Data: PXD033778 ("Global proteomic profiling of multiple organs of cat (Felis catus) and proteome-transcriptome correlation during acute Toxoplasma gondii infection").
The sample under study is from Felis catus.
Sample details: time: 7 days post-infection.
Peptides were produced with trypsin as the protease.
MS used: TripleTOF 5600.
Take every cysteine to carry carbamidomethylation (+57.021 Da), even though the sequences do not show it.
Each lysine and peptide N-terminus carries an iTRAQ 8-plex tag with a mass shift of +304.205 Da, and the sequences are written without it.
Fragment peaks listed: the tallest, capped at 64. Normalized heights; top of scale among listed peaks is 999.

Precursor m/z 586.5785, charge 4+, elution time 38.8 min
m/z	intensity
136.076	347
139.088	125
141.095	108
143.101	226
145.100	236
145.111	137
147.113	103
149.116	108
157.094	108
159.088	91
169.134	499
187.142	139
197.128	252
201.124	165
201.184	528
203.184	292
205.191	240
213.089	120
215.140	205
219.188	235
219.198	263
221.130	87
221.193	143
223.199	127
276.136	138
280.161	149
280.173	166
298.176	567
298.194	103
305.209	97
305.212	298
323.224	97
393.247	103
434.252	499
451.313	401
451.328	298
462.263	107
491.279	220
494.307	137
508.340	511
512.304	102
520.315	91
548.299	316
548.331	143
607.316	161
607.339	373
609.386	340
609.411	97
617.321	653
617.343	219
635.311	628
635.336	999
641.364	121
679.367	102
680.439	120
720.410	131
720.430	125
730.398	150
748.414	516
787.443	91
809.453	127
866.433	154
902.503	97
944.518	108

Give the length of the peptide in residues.
The peptide has 17 residues.

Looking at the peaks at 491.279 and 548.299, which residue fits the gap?
The residue mass of glycine (G) is 57.021, which matches the gap of 57.020.

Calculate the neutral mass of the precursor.
The value is 2342.285 Da, the product of (m/z − 1.00728) and 4.

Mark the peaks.
b4	635.336
b4-H2O	617.321
internal SIP	298.176
b5	748.414
y2	508.340
b1	434.252
y1	451.313
a4	607.339
y3	609.386
b3	548.299
tag ion	305.212
b2	491.279
b5-H2O	730.398
y5	809.453
y9-NH3²⁺	641.364
b7	944.518
internal PVTLT	512.304

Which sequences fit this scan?
EGGSIPVTLTFQEATGK (prob. 99%)

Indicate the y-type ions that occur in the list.
y1, y2, y3 and y5.

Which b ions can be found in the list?
b1, b2, b3, b4, b5 and b7.

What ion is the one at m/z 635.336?
The signal at m/z 635.336 corresponds to b4, namely the first 4 residues (EGGS), charge 1+.